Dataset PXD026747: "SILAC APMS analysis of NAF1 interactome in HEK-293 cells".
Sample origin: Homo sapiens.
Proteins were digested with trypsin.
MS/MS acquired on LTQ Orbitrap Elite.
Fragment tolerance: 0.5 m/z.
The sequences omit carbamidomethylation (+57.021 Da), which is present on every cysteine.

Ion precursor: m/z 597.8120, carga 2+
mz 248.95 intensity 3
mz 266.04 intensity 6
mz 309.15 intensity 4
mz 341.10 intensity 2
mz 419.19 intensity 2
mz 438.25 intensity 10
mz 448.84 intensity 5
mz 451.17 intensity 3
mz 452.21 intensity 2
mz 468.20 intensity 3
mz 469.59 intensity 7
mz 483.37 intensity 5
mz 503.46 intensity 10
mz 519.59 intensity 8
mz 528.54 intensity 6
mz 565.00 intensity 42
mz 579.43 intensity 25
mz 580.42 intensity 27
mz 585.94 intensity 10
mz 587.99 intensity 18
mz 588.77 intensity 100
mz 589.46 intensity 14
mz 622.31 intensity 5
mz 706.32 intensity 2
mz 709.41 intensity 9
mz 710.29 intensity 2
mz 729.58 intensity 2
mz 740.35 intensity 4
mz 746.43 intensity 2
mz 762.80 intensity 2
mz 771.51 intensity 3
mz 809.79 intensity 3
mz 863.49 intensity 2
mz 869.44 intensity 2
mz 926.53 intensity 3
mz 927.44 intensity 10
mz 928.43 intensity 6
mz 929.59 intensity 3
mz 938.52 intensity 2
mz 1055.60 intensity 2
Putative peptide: QQTQSALEQR(+6) (very high)
Mods: a heavy SILAC label on R10; Formula: C41[13C]6H81N17O19; Mass error: -0.1 ppm; Intensity explained: 38%; Bond coverage: 5 of 9; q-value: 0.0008; Protein's organism: Homo sapiens; Precursor neutral mass: 1193.609 Da; Stretches of unproven order: T3-Q4, A6-L7, Q9-R10
Fragment ions:
mz 248.95 intensity 3 "?"
mz 266.04 intensity 6 "?"
mz 309.15 intensity 4 "y_2+"
mz 341.10 intensity 2 "b_3-NH3+"
mz 419.19 intensity 2 "?"
mz 438.25 intensity 10 "y_3+"
mz 448.84 intensity 5 "?"
mz 451.17 intensity 3 "?"
mz 452.21 intensity 2 "?"
mz 468.20 intensity 3 "b_4-H2O+"
mz 469.59 intensity 7 "?"
mz 483.37 intensity 5 "?"
mz 503.46 intensity 10 "?"
mz 519.59 intensity 8 "?"
mz 528.54 intensity 6 "?"
mz 565.00 intensity 42 "?"
mz 579.43 intensity 25 "?"
mz 580.42 intensity 27 "?"
mz 585.94 intensity 10 "?"
mz 587.99 intensity 18 "?"
mz 588.77 intensity 100 "precursor-H2O++"
mz 589.46 intensity 14 "?"
mz 622.31 intensity 5 "y_5+"
mz 706.32 intensity 2 "?"
mz 709.41 intensity 9 "y_6+"
mz 710.29 intensity 2 "y_6+ isotope"
mz 729.58 intensity 2 "?"
mz 740.35 intensity 4 "b_7-NH3+"
mz 746.43 intensity 2 "?"
mz 762.80 intensity 2 "?"
mz 771.51 intensity 3 "?"
mz 809.79 intensity 3 "?"
mz 863.49 intensity 2 "?"
mz 869.44 intensity 2 "b_8-NH3+"
mz 926.53 intensity 3 "?"
mz 927.44 intensity 10 "?"
mz 928.43 intensity 6 "?"
mz 929.59 intensity 3 "?"
mz 938.52 intensity 2 "y_8+"
mz 1055.60 intensity 2 "?"